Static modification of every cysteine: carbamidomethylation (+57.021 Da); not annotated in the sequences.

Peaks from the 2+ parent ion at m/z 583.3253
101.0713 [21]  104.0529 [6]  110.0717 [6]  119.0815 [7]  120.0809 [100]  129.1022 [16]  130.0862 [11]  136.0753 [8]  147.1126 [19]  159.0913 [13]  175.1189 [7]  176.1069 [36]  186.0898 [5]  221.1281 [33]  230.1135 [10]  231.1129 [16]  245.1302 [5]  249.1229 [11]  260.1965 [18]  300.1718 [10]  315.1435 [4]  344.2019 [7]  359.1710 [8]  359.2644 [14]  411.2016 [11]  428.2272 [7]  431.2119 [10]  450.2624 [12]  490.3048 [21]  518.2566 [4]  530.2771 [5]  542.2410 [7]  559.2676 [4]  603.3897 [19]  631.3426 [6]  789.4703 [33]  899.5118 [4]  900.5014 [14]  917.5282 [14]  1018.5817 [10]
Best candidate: FTQWLMVLK
ID confidence: confident, 99%
Other candidates: -
Modified residues: none
Calculated mass: 1164.6365 Da
Matched intensity: 80%
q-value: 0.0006
Protein match: Sarcoplasmic/endoplasmic reticulum calcium ATPase 1 (Atp2a1, Q8R429)
Residues: 964-972
Measured neutral mass: 1164.636 Da
Peak identities: 101.07 imm Q, 104.05 imm M, 120.08 imm F, 129.10 y1-H2O, 130.09 y1-NH3, 147.11 y1, 159.09 imm W, 221.13 a2, 230.11 int TQ, 231.11 b2-H2O, 245.13 int LM, 249.12 b2, 260.20 y2, 300.17 int WL, 315.14 int QW, 344.20 int LMV, 359.17 b3-H2O, 359.26 y3, 428.23 int QWL, 431.21 int WLM, 490.30 y4, 530.28 int WLMV, 559.27 int QWLM, 603.39 y5, 789.47 y6, 900.50 y7-NH3, 917.53 y7, 1018.58 y8

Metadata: In terms of species, the sample is from Mus musculus. Sample conditions: genotype: wild type; material: skeletal muscle; extract: integral membrane fraction (carbonate-extracted); time: adult. Proteolytic enzyme: trypsin.